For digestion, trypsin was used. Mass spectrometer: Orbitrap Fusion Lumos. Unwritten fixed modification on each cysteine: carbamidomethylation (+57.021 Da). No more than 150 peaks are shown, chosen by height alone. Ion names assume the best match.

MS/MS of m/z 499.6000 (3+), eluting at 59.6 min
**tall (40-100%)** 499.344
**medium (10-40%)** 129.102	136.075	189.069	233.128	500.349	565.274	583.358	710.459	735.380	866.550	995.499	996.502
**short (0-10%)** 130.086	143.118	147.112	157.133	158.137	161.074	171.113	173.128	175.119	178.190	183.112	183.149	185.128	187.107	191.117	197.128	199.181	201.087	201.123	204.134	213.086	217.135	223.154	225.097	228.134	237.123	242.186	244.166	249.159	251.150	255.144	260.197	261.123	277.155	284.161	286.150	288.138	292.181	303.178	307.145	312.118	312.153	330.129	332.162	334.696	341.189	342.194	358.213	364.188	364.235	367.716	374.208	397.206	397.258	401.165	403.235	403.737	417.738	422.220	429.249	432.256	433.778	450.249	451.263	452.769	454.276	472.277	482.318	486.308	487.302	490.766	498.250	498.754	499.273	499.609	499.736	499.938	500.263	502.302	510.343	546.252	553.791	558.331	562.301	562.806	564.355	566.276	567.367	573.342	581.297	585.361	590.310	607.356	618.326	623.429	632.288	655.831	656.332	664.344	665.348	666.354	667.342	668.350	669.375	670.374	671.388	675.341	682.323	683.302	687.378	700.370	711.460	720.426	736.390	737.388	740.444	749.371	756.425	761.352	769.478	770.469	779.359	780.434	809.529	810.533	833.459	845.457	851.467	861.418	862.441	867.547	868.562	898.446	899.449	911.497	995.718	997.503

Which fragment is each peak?
Imm-Y = 136.08 | y1 = 175.12 | a2 = 233.13 | b2 = 261.12 | y2-NH3 = 286.15 | y2 = 303.18 | int PYA = 332.16 | b3 = 374.21 | y3 = 450.25 | b4 = 502.30 | y9-NH3²⁺ = 553.79 | y9²⁺ = 562.30 | y9²⁺ isotope = 562.81 | y4 = 565.27 | y4 isotope = 566.28 | y5 = 664.34 | y5 isotope = 665.35 | y5 2nd isotope = 666.35 | y11²⁺ = 700.37 | y6 = 735.38 | y6 isotope = 736.39 | y6 2nd isotope = 737.39 | b7 = 833.46 | y7 = 898.45 | y7 isotope = 899.45 | y8 = 995.50 | y8 isotope = 996.50 | y8 2nd isotope = 997.50

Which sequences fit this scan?
PYLKPYAVDFQR (confident, 99%)

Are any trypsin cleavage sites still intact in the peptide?
No.